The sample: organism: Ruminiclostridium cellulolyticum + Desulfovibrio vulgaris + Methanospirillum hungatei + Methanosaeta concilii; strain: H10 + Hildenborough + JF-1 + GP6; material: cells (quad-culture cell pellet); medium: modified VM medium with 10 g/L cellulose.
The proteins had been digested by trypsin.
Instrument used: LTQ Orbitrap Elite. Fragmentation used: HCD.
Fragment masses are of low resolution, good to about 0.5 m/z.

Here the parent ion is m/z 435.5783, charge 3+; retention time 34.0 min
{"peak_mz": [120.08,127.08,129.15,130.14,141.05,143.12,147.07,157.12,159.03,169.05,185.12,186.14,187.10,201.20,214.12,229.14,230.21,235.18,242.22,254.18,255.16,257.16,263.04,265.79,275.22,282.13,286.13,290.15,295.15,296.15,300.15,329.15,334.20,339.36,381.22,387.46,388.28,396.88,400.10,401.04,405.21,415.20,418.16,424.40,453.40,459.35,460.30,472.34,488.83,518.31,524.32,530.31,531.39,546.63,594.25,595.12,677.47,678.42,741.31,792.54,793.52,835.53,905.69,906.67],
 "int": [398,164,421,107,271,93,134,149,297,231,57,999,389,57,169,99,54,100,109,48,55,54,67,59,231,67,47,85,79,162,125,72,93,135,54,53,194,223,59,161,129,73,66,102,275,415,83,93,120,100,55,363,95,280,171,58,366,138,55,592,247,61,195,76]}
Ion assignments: 147.07 (y1 +K) | 275.22 (y2 +K) | 388.28 (y3 +L) | 459.35 (y4 +A) | 530.31 (y5 +A) | 265.79 (y5++) | 677.47 (y6 +F) | 339.36 (y6++) | 792.54 (y7 +D) | 396.88 (y7++) | 905.69 (y8 +L) | 453.40 (y8++) | 488.83 (y9++ +A) | 546.63 (y10++ +D) | 214.12 (b2 +NV) | 329.15 (b3 +D) | 400.10 (b4 +A) | 129.15 (y1-H2O) | 186.14 (a2) | 120.08 (F immonium) | 460.30 (y4 M+1) | 531.39 (y5 M+1) | 678.42 (y6 M+1) | 793.52 (y7 M+1) | 906.67 (y8 M+1)
Ranked matches:
1. NVDALDFAALKK - 99%
PTMs: none; Elemental formula: C59H97N15O18; Backbone bonds with an ion: 10 of 11; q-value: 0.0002; Protein match: Endoglucanase G (celCCG, P37700); Protein positions: 670-681; Neutral mass: 1303.713 Da; Stretches of unproven order: N1-V2